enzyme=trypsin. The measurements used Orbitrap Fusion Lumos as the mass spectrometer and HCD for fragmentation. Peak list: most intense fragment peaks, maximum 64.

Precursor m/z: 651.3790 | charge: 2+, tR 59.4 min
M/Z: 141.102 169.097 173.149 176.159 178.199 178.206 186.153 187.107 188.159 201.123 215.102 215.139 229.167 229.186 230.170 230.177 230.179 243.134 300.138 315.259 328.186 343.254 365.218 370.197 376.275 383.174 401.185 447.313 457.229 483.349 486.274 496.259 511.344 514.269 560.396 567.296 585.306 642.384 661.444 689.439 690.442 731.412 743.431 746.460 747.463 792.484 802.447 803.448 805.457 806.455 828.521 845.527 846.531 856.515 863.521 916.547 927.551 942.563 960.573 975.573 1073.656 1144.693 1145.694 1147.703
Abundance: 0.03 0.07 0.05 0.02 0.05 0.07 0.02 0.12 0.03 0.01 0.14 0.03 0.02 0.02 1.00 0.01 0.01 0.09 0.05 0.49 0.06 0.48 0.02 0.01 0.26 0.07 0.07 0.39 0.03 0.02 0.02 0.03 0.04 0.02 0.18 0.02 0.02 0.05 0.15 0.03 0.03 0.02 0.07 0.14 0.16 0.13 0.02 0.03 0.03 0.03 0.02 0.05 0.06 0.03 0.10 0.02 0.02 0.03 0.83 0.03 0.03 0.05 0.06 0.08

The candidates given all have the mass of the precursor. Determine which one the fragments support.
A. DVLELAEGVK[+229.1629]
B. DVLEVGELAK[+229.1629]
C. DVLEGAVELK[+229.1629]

Answer: B
Compare the matched b and y ions: 5 for A, 9 for B and 5 for C.

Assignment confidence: 0.99
Identified fragments: 187.107 is a2, 215.102 is b2, 230.170 is whole tag, 328.186 is b3, 365.218 is y5-NH3 2+, 376.275 is y1, 447.313 is y2, 457.229 is b4, 560.396 is y3, 689.439 is y4, 746.460 is y5, 845.527 is y6